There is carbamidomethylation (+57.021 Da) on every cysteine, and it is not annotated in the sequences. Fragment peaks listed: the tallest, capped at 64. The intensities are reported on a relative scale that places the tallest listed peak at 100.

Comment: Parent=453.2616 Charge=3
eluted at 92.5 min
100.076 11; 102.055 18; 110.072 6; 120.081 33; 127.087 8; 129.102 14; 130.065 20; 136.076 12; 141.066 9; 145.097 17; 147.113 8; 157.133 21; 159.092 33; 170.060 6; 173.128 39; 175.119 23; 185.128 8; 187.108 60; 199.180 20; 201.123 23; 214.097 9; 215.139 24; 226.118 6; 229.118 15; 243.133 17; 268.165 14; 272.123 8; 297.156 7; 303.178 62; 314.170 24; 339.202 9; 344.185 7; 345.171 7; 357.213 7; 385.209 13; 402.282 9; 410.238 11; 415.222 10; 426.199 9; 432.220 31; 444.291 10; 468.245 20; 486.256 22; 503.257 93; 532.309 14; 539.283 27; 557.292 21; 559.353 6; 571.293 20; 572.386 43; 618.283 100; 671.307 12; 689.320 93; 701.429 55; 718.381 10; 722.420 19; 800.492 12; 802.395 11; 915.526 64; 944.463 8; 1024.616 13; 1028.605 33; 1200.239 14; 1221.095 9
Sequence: ESIIDVEGIVRK [secure, 98%]
Modifications: none; Molecular formula: C59H104N16O20; Calculated mass: 1356.7613 Da; Matched intensity: 18%; Backbone bonds with an ion: 7 of 11; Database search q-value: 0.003; Protein: Aspartate--tRNA ligase, cytoplasmic (Dars1, P15178); Location: 111-122; Taxon: Rattus norvegicus; Precursor neutral mass: 1356.763 Da; Order not shown by the fragments: E1-I3, G8-I9, V10-R11
Fragment assignments: 147.11 -> y1 | 402.28 -> y3 | 572.39 -> y5 | 701.43 -> y6 | 800.49 -> y7 | 915.53 -> y8 | 1028.61 -> y9 | 129.10 -> y1-H2O | 102.06 -> a1
Likely co-fragmented peptide: ATLEAAIADAEQR (3+, m/z 453.57): 175.12 -> y1 | 303.18 -> y2 | 432.22 -> y3 | 486.26 -> b5 | 503.26 -> y4 | 557.29 -> b6 | 618.28 -> y5 | 689.32 -> y6

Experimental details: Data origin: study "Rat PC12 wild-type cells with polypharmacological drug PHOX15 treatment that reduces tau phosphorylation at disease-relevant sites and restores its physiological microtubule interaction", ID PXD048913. Sample: Rattus norvegicus. Digestion: trypsin. Data acquired on Q Exactive.